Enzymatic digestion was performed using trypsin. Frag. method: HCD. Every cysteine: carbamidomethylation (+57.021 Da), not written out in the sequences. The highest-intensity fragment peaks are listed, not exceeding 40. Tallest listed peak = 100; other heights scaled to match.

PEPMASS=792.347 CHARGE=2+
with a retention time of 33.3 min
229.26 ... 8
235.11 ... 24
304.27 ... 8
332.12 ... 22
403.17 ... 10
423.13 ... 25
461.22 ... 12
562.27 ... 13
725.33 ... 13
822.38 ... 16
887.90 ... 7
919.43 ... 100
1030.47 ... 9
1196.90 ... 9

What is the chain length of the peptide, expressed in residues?
The peptide has 13 residues.

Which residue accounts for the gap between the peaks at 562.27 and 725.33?
gap=163.06; residue=tyrosine (Y); residue mass=163.06

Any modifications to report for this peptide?
None.

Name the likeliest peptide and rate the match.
{"DFCLEPPYTGPCK": "99%"}

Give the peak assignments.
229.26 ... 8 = unassigned
235.11 ... 24 = a(2)
304.27 ... 8 = unassigned
332.12 ... 22 = unassigned
403.17 ... 10 = int. CLE
423.13 ... 25 = b(3)
461.22 ... 12 = y(4)
562.27 ... 13 = y(5)
725.33 ... 13 = y(6)
822.38 ... 16 = y(7)
887.90 ... 7 = unassigned
919.43 ... 100 = y(8)
1030.47 ... 9 = y(9)-H2O
1196.90 ... 9 = unassigned

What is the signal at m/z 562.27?
What appears at m/z 562.27 is y(5), namely the last 5 residues (TGPCK), charge 1+.

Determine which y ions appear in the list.
y4, y5, y6, y7 and y8.

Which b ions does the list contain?
b3.